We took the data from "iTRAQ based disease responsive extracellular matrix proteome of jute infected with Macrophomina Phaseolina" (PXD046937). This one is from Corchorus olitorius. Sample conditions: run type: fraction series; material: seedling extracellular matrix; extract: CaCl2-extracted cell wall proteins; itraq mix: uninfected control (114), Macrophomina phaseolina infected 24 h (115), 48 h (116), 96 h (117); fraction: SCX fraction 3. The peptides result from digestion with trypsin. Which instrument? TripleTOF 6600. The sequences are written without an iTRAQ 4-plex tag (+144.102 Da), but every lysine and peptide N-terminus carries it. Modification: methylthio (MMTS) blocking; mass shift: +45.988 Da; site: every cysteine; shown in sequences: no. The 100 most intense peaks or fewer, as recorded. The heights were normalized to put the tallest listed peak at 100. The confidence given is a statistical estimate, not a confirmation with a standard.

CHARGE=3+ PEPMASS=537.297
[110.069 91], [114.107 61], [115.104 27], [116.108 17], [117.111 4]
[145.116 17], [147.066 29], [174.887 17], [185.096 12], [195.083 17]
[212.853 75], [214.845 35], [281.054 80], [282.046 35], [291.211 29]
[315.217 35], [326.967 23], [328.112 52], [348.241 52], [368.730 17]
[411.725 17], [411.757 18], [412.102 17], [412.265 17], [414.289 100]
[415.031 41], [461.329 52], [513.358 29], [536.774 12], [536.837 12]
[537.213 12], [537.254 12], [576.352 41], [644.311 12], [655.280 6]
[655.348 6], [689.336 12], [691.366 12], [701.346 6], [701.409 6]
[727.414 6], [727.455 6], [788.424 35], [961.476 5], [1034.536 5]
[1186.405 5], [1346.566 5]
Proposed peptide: AVVVHGDPDDLGK
Assignment confidence: very strong, 99%
Modifications: only the fixed ones | Chemical formula: C65[13C]6H116N18[15N]2O22 | Intensity explained: 49% | Backbone bonds with an ion: 9 of 12 | Protein match: Superoxide dismutase [Cu-Zn] (COLO4_36053, A0A1R3GB52) | Position in protein: 115-127 | Protein's organism: Corchorus olitorius | Observed mass: 1608.869 Da
Fragment ions: imm(H) 110.07, reporter ion 114.11, reporter ion 115.10, reporter ion 116.11, reporter ion 117.11, y1 291.21, b2 315.22, y2 348.24, b7^2+ 411.73, b3 414.29, y3 461.33, b4 513.36, y4 576.35, y5 691.37, y6 788.42, b9 1034.54